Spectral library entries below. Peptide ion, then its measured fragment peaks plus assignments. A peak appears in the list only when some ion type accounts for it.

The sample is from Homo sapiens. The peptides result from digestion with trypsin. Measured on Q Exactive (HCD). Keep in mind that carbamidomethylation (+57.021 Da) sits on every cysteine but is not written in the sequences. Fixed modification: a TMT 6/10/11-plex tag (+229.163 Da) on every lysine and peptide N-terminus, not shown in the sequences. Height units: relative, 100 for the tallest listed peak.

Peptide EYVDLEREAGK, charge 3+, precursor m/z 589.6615
BEGIN PEAKS
136.08, Intensität 9.8 = immonium Y
230.17, Intensität 76.9 = whole tag
331.22, Intensität 13.1 = a1
359.21, Intensität 31.4 = b1
376.28, Intensität 16.5 = y1
395.24, Intensität 30.2 = y5(2+)
433.30, Intensität 32.1 = y2
494.28, Intensität 3.9 = a2
504.33, Intensität 25.7 = y3
516.31, Intensität 100.0 = y7(2+)
522.28, Intensität 28.4 = b2
593.35, Intensität 3.2 = a3
615.37, Intensität 6.8 = y4-18
621.34, Intensität 19.1 = b3
633.38, Intensität 19.3 = y4
704.88, Intensität 13.3 = y10(2+)
736.37, Intensität 91.2 = b4
772.45, Intensität 8.2 = y5-17
849.46, Intensität 15.7 = b5
901.49, Intensität 2.7 = y6-17
978.50, Intensität 8.7 = b6
END PEAKS
Confidence in the match: 99%

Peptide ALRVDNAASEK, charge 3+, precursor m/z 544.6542
BEGIN PEAKS
230.17, Intensität 48.6 = whole tag
253.17, Intensität 2.8 = y2(2+)
285.70, Intensität 18.8 = b3(2+)
301.21, Intensität 11.5 = b1
376.28, Intensität 34.3 = y1
392.75, Intensität 100.0 = b5(2+)
414.29, Intensität 10.5 = b2
441.26, Intensität 8.2 = b6-17(2+)
449.77, Intensität 13.3 = b6(2+)
476.77, Intensität 3.0 = b7-17(2+)
485.29, Intensität 7.5 = b7(2+)
487.31, Intensität 4.0 = y2-18
505.32, Intensität 19.1 = y2
520.80, Intensität 6.9 = b8(2+)
538.65, Intensität 2.9 = p-18(3+)
538.98, Intensität 7.9 = p-17(3+)
553.36, Intensität 25.7 = b3-17
564.32, Intensität 3.3 = b9(2+)
592.35, Intensität 46.8 = y3
628.84, Intensität 8.2 = b10(2+)
652.43, Intensität 7.5 = b4-17
663.39, Intensität 21.7 = y4
734.42, Intensität 10.2 = y5
767.46, Intensität 17.5 = b5-17
784.49, Intensität 3.7 = b5
831.44, Intensität 3.0 = y6-17
848.47, Intensität 27.3 = y6
881.50, Intensität 10.7 = b6-17
952.53, Intensität 3.7 = b7-17
963.49, Intensität 2.6 = y7
969.57, Intensität 3.0 = b7
1012.61, Intensität 8.0 = a8
1040.60, Intensität 3.7 = b8
1062.56, Intensität 3.1 = y8
1256.67, Intensität 3.5 = b10
END PEAKS
Confidence in the match: 99%

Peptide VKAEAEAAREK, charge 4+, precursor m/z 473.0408
BEGIN PEAKS
230.17, Intensität 100.0 = whole tag
301.24, Intensität 10.2 = a1
322.70, Intensität 9.7 = y3-17(2+)
329.24, Intensität 8.9 = b1
343.75, Intensität 7.6 = b2(2+)
376.28, Intensität 72.2 = y1
402.25, Intensität 41.6 = y5(2+)
443.79, Intensität 33.4 = b4(2+)
462.28, Intensität 6.1 = b9(3+)
479.31, Intensität 33.6 = b5(2+)
487.31, Intensität 7.1 = y2-18
502.29, Intensität 12.6 = y7(2+)
505.32, Intensität 31.4 = y2
520.97, Intensität 16.0 = y10(3+)
543.83, Intensität 68.9 = b6(2+)
602.33, Intensität 10.0 = y9(2+)
614.87, Intensität 13.1 = b8(2+)
644.39, Intensität 11.2 = y3-17
END PEAKS
Confidence in the match: 99%

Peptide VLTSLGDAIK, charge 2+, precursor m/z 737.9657
BEGIN PEAKS
230.17, Intensität 100.0 = whole tag
301.24, Intensität 32.0 = a1
329.24, Intensität 59.2 = b1
376.28, Intensität 53.7 = y1
414.33, Intensität 6.0 = a2
442.32, Intensität 49.6 = b2
489.36, Intensität 13.6 = y2
543.37, Intensität 16.8 = b3
560.40, Intensität 43.0 = y3
612.39, Intensität 7.2 = b4-18
630.40, Intensität 13.3 = b4
675.42, Intensität 5.6 = y4
714.44, Intensität 3.7 = y5-18
715.49, Intensität 3.3 = a5
725.48, Intensität 3.4 = b5-18
728.96, Intensität 6.6 = p-18(2+)
732.45, Intensität 17.3 = y5
743.49, Intensität 7.5 = b5
800.51, Intensität 6.1 = b6
845.53, Intensität 6.4 = y6
915.54, Intensität 28.2 = b7
932.56, Intensität 15.5 = y7
986.57, Intensität 15.2 = b8
1033.61, Intensität 14.2 = y8
1099.65, Intensität 6.1 = b9
1146.69, Intensität 13.4 = y9
END PEAKS
Confidence in the match: 99%